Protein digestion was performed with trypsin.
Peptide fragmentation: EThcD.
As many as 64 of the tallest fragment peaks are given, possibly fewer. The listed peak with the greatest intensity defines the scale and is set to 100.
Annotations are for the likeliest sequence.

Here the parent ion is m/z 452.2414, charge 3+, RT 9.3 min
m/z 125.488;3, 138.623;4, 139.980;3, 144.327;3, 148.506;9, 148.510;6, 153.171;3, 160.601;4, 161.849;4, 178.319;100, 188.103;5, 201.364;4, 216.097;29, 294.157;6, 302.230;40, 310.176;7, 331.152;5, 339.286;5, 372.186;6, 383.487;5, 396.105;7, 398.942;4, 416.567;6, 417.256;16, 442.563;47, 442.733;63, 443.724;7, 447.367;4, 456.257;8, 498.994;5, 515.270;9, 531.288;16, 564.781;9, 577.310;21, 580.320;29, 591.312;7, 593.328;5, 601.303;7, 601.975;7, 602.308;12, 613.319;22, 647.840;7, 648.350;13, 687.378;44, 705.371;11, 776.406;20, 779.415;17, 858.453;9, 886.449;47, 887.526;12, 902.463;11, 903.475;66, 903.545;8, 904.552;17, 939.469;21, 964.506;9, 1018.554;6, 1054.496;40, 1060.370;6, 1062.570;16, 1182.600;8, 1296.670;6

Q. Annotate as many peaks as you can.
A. 310.18 (y_2 +YK); 593.33 (y_5 +SPV); 294.16 (z_2 +YK); 577.31 (z_5 +SPV); 705.37 (z_6 +Q); 776.41 (z_7 +A); 939.47 (z_8 +Y); 1054.50 (z_9 +D); 1182.60 (z_10 +K); 302.23 (c_2 +RK); 417.26 (c_3 +D); 580.32 (c_4 +Y); 779.42 (c_6 +AQ); 1062.57 (c_9 +SPV); 613.32 (c_10++ +Y)

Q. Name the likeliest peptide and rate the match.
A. RKDYAQSPVYK
Probability: 0.99

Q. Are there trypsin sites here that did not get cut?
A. 2: after R1 and K2.

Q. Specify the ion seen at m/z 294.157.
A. The annotation at m/z 294.157 is z_2, which stands for the last 2 residues (YK), charge 1+.

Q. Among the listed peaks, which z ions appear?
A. z2, z5, z6, z7, z8, z9 and z10.